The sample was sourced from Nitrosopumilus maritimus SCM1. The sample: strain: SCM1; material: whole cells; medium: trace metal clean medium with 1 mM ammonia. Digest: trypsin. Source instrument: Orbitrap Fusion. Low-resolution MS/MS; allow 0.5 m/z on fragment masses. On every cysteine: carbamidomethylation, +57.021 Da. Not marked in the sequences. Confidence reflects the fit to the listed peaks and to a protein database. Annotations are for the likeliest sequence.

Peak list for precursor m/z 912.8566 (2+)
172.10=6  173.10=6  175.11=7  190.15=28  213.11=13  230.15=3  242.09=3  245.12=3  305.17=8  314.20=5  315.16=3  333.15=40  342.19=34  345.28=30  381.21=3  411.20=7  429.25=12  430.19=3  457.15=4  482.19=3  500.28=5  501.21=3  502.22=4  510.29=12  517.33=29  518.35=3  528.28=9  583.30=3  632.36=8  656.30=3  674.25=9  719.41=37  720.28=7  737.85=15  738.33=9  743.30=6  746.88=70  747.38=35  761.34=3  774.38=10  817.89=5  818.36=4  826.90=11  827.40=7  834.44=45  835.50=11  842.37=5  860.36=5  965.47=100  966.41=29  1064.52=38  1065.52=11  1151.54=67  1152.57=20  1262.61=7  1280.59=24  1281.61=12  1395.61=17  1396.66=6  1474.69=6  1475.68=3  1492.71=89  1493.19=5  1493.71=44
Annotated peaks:
175.11  y_1 +R
345.28  y_3 +GI
517.33  y_5 +GD
632.36  y_6 +D
719.41  y_7 +S
834.44  y_8 +D
965.47  y_9 +M
1064.52  y_10 +V
1151.54  y_11 +S
1280.59  y_12 +E
1395.61  y_13 +D
1492.71  y_14 +P
746.88  y_14++
826.90  y_15++ +C
173.10  b_2 +DG
333.15  b_3 +C
430.19  b_4 +P
674.25  b_6 +DE
761.34  b_7 +S
860.36  b_8 +V
500.28  y_5-NH3
1262.61  y_12-H2O
1474.69  y_14-H2O
737.85  y_14-H2O++
817.89  y_15-H2O++
656.30  b_6-H2O
743.30  b_7-H2O
842.37  b_8-H2O
305.17  a_3
518.35  y_5 iso1
720.28  y_7 iso1
835.50  y_8 iso1
966.41  y_9 iso1
1065.52  y_10 iso1
1152.57  y_11 iso1
1281.61  y_12 iso1
1396.66  y_13 iso1
Top hit: DGCPDESVMDSDGDGIR [99%]
Theoretical neutral mass: 1823.6938 Da
Intensity explained: 74%
Bond coverage: 13 of 16
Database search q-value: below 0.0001
Residues whose order the peaks leave open: D1-G2, G13-D14, G15-I16